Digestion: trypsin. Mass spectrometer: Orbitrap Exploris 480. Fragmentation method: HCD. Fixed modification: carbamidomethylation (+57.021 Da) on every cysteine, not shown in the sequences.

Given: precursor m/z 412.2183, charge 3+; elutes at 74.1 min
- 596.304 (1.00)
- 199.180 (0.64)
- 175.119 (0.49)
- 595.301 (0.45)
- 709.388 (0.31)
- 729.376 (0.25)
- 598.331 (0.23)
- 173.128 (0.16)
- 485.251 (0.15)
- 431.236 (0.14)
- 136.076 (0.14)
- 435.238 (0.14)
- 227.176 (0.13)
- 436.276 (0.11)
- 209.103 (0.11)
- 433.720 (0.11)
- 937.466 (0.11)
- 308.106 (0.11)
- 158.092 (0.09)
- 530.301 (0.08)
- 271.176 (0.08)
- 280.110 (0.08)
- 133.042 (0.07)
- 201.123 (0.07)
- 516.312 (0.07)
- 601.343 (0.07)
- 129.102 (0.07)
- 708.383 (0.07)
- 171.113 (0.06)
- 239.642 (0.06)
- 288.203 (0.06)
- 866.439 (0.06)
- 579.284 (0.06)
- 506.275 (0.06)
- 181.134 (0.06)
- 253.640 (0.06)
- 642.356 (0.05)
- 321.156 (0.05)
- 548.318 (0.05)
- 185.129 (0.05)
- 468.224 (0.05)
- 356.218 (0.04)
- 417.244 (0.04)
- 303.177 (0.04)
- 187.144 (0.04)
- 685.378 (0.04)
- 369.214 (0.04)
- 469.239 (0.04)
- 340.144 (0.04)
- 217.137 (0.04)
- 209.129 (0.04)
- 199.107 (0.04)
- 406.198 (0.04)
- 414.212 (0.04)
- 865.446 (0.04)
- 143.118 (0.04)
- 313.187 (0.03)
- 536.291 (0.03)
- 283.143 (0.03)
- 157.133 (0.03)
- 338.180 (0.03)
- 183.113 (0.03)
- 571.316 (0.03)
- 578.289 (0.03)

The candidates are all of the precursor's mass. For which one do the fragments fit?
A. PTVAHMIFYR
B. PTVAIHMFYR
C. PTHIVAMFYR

It's A: PTVAHMIFYR.

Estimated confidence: 0.99
Assignments:
imm. Y	136.076
y1-NH3	158.092
a2	171.113
y1	175.119
b2	199.107
b5++	253.640
y2-NH3	321.156
y2	338.180
internal AHM	340.144
b4	369.214
y6++	433.720
y3-NH3	468.224
y7++	469.239
y3	485.251
b5	506.275
y4	598.331
y5	729.376
y6	866.439
y7	937.466